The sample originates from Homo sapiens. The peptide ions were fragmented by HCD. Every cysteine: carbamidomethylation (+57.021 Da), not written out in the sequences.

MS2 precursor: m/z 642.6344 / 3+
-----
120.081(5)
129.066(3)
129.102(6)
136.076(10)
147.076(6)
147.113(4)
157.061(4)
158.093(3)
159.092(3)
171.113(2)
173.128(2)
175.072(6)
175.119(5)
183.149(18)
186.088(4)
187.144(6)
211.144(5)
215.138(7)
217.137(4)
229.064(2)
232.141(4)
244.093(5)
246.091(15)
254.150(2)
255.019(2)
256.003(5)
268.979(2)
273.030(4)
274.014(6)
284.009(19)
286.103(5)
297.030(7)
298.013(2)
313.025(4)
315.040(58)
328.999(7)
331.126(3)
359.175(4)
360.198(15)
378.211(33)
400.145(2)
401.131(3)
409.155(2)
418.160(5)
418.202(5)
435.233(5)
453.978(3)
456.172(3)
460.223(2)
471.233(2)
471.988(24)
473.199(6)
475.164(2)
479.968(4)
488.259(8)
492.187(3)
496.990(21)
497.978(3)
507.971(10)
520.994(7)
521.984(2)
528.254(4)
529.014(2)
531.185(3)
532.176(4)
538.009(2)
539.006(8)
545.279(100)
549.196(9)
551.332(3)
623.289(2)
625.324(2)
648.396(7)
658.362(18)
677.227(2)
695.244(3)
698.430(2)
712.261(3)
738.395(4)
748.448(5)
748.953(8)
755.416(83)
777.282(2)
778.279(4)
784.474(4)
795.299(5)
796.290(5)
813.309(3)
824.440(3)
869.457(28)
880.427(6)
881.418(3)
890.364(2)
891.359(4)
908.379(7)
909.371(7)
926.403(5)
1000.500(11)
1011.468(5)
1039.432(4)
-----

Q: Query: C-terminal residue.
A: Arginine, symbol R.

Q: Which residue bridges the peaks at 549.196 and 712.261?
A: The spacing comes out at 163.065. That corresponds to tyrosine (Y), residue mass 163.063.

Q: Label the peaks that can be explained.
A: 175.119 -> y1 +R, 232.141 -> y2 +G, 360.198 -> y4 +GA, 488.259 -> y5 +Q, 545.279 -> y6 +G, 658.362 -> y7 +I, 755.416 -> y8 +P, 378.211 -> y8(2+), 869.457 -> y9 +N, 435.233 -> y9(2+), 1000.500 -> y10 +M, 175.072 -> b2 +SS, 418.160 -> b4 +EN, 549.196 -> b5 +M, 712.261 -> b6 +Y, 813.309 -> b7 +T, 158.093 -> y1-NH3, 471.233 -> y5-NH3, 528.254 -> y6-NH3, 738.395 -> y8-NH3, 157.061 -> b2-H2O, 286.103 -> b3-H2O, 400.145 -> b4-H2O, 401.131 -> b4-NH3, 531.185 -> b5-H2O, 532.176 -> b5-NH3, 795.299 -> b7-H2O, 796.290 -> b7-NH3, 908.379 -> b8-H2O, 909.371 -> b8-NH3, 1039.432 -> b9-H2O, 147.076 -> a2, 129.066 -> int GA, 171.113 -> int IG, 183.149 -> int PI-CO, 186.088 -> int GQ, 187.144 -> int TI-CO, 211.144 -> int PI, 215.138 -> int TI, 244.093 -> int EN, 246.091 -> int NM, 331.126 -> int SEN, 359.175 -> int IMN, 409.155 -> int NMY, 460.223 -> int TIMN, 136.076 -> immonium Y

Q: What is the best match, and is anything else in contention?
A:
- SSENMYTIMNPIGQGAGR, 0.99

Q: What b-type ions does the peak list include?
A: b2, b4, b5, b6 and b7.

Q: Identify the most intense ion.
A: mz=545.279; ion=y6; description=the last 6 residues (GQGAGR), charge 1+

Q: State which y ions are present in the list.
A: y1, y2, y4, y5, y6, y7, y8, y9 and y10.

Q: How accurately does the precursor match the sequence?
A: A theoretical m/z of 642.6330 puts the error at +2.2 ppm.